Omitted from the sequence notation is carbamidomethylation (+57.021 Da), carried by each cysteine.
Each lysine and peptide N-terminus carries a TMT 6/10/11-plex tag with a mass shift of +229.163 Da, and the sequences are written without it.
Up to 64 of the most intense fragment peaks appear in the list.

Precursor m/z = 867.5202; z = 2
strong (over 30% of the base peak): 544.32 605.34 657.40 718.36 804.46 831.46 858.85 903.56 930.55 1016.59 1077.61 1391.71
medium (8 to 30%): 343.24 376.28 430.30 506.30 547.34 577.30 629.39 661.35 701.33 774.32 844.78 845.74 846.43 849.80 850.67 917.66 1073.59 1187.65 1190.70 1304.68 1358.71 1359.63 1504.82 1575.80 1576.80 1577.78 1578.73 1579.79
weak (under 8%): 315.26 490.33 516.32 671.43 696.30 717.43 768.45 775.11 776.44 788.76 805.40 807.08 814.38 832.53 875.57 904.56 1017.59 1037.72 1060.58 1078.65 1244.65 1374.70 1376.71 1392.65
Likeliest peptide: LSNIFVIGNGNK
Confidence: tentative, 50%
Other contenders: ISNIFVIGNGNK, tentative, 50%
Fragment assignments, assuming the first: 315.26: a(1) | 343.24: b(1) | 376.28: y(1) | 430.30: b(2) | 490.33: y(2) | 516.32: a(3) | 544.32: b(3) | 547.34: y(3) | 629.39: a(4) | 657.40: b(4) | 661.35: y(4) | 696.30: y(11)²⁺ | 701.33: y(5)-NH3 | 718.36: y(5) | 776.44: a(5) | 804.46: b(5) | 805.40: b(5) isotope | 814.38: y(6)-NH3 | 831.46: y(6) | 832.53: y(6) isotope | 858.85: precursor-H2O²⁺ | 875.57: a(6) | 903.56: b(6) | 904.56: b(6) isotope | 930.55: y(7) | 1016.59: b(7) | 1017.59: b(7) isotope | 1060.58: y(8)-NH3 | 1073.59: b(8) | 1077.61: y(8) | 1078.65: y(8) isotope | 1187.65: b(9) | 1190.70: y(9) | 1244.65: b(10) | 1304.68: y(10) | 1358.71: b(11) | 1359.63: b(11) isotope | 1374.70: y(11)-NH3 | 1391.71: y(11) | 1392.65: y(11) isotope

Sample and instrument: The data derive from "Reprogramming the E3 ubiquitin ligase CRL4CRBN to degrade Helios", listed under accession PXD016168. Sample species: Homo sapiens. Conditions of this sample: run type: fraction series; strain: Jurkat; material: cells; health: T-cell acute lymphoblastic leukemia cell line; time: 4 hours; tmt channels: vehicle (DMSO) x3, ALV1 1 µM, ALV2 1 µM; fraction: 6. enzyme=trypsin. Spectra were acquired by CID fragmentation; the instrument was Orbitrap Fusion Lumos. Fragments were measured at unit resolution, so match them within 0.5 m/z.